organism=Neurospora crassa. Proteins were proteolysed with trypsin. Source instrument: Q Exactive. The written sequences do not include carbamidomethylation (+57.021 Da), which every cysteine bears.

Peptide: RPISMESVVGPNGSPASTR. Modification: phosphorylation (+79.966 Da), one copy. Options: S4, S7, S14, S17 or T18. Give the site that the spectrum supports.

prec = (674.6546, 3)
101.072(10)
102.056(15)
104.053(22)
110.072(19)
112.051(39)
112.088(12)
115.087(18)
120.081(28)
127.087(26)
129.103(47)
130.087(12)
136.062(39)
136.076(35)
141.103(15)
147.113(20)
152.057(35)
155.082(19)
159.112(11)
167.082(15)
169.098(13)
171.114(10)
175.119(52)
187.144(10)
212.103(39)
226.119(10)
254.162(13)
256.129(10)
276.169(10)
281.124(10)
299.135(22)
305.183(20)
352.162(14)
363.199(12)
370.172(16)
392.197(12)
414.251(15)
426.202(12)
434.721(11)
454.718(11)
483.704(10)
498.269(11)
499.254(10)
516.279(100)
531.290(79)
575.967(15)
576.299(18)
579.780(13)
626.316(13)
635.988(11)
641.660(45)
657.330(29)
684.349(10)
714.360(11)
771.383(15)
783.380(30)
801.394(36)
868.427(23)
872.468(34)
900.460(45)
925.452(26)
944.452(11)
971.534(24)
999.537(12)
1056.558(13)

The assignment to S14 agrees with y3 at 363.199 and y5 at 531.290, while the assignment to S17 does not. There is a fit between y2 at 276.169, y3 at 363.199 and y5 at 531.290 and S14, and none between y2 at 276.169, y3 at 363.199 and y5 at 531.290 and T18. Fits S14, not S7: b7 at 801.394, b8 at 900.460 and b10 at 1056.558. The modification lies on S14, hence RPISMESVVGPNGS[Phospho]PASTR.

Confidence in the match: 99%
Ions assigned: 102.056 = E immonium, 104.053 = M immonium, 112.088 = R-NH3 immonium, 175.119 = y1, 254.162 = b2, 256.129 = int. PAS, 276.169 = y2, 363.199 = y3, 392.197 = b7-H2O 2+, 434.721 = y9-H3PO4 2+, 483.704 = y9 2+, 531.290 = y5, 657.330 = y7-H3PO4, 714.360 = b6, 771.383 = y8-H3PO4, 783.380 = b7-H2O, 801.394 = b7, 868.427 = y9-H3PO4, 872.468 = a8, 900.460 = b8, 925.452 = y10-H3PO4, 971.534 = a9, 999.537 = b9, 1056.558 = b10